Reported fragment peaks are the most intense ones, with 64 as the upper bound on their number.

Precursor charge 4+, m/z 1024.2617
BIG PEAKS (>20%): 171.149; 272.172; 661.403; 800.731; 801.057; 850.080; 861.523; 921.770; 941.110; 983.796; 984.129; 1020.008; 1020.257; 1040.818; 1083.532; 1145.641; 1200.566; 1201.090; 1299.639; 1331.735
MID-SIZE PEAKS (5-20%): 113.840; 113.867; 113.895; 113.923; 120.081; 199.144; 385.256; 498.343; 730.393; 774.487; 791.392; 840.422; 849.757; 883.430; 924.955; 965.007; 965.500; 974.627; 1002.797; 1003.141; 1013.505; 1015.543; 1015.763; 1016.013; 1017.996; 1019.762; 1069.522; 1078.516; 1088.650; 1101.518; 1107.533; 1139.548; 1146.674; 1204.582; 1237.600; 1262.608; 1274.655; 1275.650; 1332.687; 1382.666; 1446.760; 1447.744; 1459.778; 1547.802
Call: VVLDTDNARFGGFGRQDVSMPHFTDGEGNLSLYLLPR
Reliability: fairly high, 90%
Modified residues: none
Matched intensity: 62%
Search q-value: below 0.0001
Protein's organism: Akkermansia muciniphila
Measured neutral mass: 4093.018 Da
Residues whose order the peaks leave open: L3-D17, V18-S19, P21-H22, G26-E27, P36-R37
Identified fragments:
| m/z | ion |
|---|---|
| 272.172 | y2 |
| 385.256 | y3 |
| 498.343 | y4 |
| 661.403 | y5 |
| 774.487 | y6 |
| 861.523 | y7 |
| 1088.650 | y9 |
| 1331.735 | y12 |
| 1446.760 | y13 |
| 1547.802 | y14 |
| 965.007 | y17^2+ |
| 199.144 | b2 |
| 924.955 | b17^2+ |
| 1017.996 | b19^2+ |
| 1083.532 | b20^2+ |
| 1200.566 | b22^2+ |
| 800.731 | b22^3+ |
| 849.757 | b23^3+ |
| 883.430 | b24^3+ |
| 921.770 | b25^3+ |
| 983.796 | b27^3+ |
| 1002.797 | b28^3+ |
| 1040.818 | b29^3+ |
| 1078.516 | b30^3+ |
| 1107.533 | b31^3+ |
| 965.500 | b18-H2O^2+ |
| 171.149 | a2 |
| 1019.762 | prec-H2O^4+ |
| 1020.008 | prec-NH3^4+ |
| 120.081 | imm(F) |
| 984.129 | b27^3+ iso1 |
| 1020.257 | prec-NH3^4+ iso1 |

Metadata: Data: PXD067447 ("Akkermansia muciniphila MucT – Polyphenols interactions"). The biological material was derived from Akkermansia muciniphila ATCC BAA-835. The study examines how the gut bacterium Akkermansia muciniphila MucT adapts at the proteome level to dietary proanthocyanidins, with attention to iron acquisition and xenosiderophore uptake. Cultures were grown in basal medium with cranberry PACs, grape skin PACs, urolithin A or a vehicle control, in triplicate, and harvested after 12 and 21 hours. The proteins underwent trypsin digestion. Mass spectrometer: Orbitrap Exploris 480. Fragmentation method: HCD.